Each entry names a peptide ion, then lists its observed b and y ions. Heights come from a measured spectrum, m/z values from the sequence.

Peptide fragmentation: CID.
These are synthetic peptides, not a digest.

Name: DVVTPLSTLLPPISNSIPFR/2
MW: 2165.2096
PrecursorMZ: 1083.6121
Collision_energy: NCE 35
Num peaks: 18
415.219 10 b4
419.240 60 y3
625.356 30 b6
712.388 20 b7
733.399 20 y6
813.435 20 b8
820.431 80 y7
876.506 40 y16++
926.519 100 b9
933.515 20 y8
1039.603 519 b10
1127.621 999 y10
1240.705 150 y11
1346.793 30 b13
1353.789 20 y12
1454.837 20 y13
1747.984 40 b17
1752.005 10 y16

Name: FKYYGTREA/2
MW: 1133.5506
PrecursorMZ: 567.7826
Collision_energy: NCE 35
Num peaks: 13
276.171 220 b2
375.199 10 y3
439.234 190 b3
458.737 30 b7++
476.246 40 y4
494.248 160 y8++
523.259 140 b8++
533.268 240 y5
602.297 80 b4
659.319 20 b5
696.331 420 y6
859.394 999 y7
916.468 30 b7

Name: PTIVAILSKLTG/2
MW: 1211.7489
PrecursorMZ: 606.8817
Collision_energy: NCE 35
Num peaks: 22
177.087 50 y2
199.108 20 b2
290.171 20 y3
312.192 60 b3
411.260 90 b4
418.266 140 y4
462.300 50 b9++
482.297 140 b5
505.298 360 y5
518.842 280 b10++
569.366 999 b11++
595.381 260 b6
618.382 170 y6
708.465 190 b7
731.466 180 y7
795.497 130 b8
802.503 220 y8
901.572 100 y9
923.592 230 b9
1014.656 60 y10
1036.677 519 b10
1115.703 10 y11

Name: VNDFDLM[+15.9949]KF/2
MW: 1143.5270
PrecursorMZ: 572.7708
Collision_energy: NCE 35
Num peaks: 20
166.086 110 y1
214.119 158 b2
277.654 231 y4++
294.181 390 y2
329.146 195 b3
408.702 134 y6++
441.217 292 y3
466.215 61 y7++
476.214 207 b4
490.231 999 b8++
523.237 219 y8++
554.301 658 y4
591.241 110 b5
669.328 317 y5
704.325 73 b6
816.396 329 y6
851.360 305 b7
931.423 585 y7
979.455 305 b8
1045.466 97 y8

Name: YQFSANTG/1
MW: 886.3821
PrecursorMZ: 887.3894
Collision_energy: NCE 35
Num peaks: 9
292.129 150 b2
439.198 140 b3
449.199 120 y5
526.230 150 b4
596.267 589 y6
597.267 599 b5
711.310 609 b6
724.326 30 y7
812.357 999 b7